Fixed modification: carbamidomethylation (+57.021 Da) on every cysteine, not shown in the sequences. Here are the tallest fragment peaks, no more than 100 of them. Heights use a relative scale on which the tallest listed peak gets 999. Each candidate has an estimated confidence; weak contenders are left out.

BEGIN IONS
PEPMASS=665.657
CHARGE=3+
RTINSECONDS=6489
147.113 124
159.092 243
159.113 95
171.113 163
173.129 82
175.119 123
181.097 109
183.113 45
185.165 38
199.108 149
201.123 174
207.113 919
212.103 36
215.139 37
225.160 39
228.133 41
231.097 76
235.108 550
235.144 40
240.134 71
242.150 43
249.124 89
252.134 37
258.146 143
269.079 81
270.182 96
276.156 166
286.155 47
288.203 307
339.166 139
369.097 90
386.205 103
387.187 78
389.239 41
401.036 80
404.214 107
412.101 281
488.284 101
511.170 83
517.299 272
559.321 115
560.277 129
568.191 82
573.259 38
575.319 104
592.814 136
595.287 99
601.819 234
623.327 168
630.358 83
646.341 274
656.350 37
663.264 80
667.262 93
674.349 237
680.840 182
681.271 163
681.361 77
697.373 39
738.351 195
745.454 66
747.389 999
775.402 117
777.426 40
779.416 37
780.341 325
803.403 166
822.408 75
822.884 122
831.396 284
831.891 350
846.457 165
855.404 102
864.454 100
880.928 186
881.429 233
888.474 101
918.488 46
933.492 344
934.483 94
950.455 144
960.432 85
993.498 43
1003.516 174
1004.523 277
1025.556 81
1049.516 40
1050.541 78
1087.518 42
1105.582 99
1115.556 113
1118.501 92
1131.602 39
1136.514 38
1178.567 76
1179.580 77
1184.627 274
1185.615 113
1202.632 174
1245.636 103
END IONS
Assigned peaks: {"y1": 147.11, "imm(W)": 159.09, "a2": 207.11, "b2": 235.11, "y2-H2O": 258.15, "y2": 276.16, "y3": 389.24, "y4": 575.32, "y10 2+": 623.33, "y11 2+": 680.84, "y12 2+": 738.35, "y6": 775.40, "y13-NH3 2+": 822.88, "y13 2+": 831.40, "y13 2+ isotope": 831.89, "y14 2+": 880.93, "y14 2+ isotope": 881.43, "y7": 888.47, "y8": 1003.52, "y9": 1131.60, "y10": 1245.64}
Candidate: AYVWDN[Deamidated]NKDLAEWLEK (confidence 90%); AYVWDNN[Deamidated]KDLAEWLEK (confidence 5%)
The peaks do not settle the modification site.
Chemical formula: C92H131N21O29; Monoisotopic mass: 1993.9422 Da; Explained intensity: 32%; Cleavages seen: 13 of 15; Neutral mass: 1993.949 Da; Stretches of unproven order: A1-Y2, A11-E12

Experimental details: The sample was taken from Homo sapiens. Recorded for this sample: method: label-free. Cleavage enzyme: trypsin. Spectra were acquired by HCD fragmentation.